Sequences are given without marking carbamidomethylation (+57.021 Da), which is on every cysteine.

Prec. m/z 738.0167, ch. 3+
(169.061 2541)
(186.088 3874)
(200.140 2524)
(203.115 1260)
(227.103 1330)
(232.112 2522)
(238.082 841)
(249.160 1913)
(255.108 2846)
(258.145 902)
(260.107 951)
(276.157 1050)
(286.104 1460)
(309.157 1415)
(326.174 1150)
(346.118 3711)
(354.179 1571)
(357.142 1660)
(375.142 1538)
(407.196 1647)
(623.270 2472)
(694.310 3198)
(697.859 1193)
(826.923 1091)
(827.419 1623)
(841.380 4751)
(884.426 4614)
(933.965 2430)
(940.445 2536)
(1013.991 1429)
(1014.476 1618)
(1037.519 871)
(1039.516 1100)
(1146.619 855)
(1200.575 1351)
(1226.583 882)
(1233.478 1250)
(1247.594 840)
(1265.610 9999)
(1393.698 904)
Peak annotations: 169.06 -> b2-NH3, 186.09 -> b2, 200.14 -> internal-AK, 227.10 -> internal-PE, 258.15 -> y2-H2O, 260.11 -> y4-NH3^2, 276.16 -> y2, 326.17 -> internal-PEV, 346.12 -> b3, 407.20 -> y3, 623.27 -> y5, 694.31 -> y6, 826.92 -> y15^2, 827.42 -> y15^2 13C, 841.38 -> y7, 884.43 -> y16^2, 933.97 -> y17^2, 940.45 -> y8, 1013.99 -> y18^2, 1039.52 -> y9, 1247.59 -> y11-H2O, 1265.61 -> y11, 1393.70 -> y12
Suggested sequence: ANCVDSTAKPEVVFASEMEK (prob. 0.99)
Modifications: only the fixed ones | Elemental formula: C93H150N24O34S2 | Mass error: +4.3 ppm | Explained intensity: 69% | Backbone bonds with an ion: 13 of 19 | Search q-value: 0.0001 | Neutral mass: 2211.028 Da | Order taken from the database: A1-N2, S6-A8, P10-E11, S16-E17, E19-K20

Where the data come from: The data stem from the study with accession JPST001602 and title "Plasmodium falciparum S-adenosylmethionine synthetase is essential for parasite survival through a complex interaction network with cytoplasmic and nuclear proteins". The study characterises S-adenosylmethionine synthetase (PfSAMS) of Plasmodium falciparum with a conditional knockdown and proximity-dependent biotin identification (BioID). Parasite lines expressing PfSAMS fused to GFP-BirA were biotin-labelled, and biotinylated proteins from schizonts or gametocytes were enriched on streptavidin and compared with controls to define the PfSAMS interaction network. Sample conditions: organism: Plasmodium falciparum; strain: NF54; extract: streptavidin pull-down of biotinylated proteins; method: nanoLC-MS/MS Orbitrap Exploris 480 DDA positive mode. Digested with trypsin. Frag. method: HCD.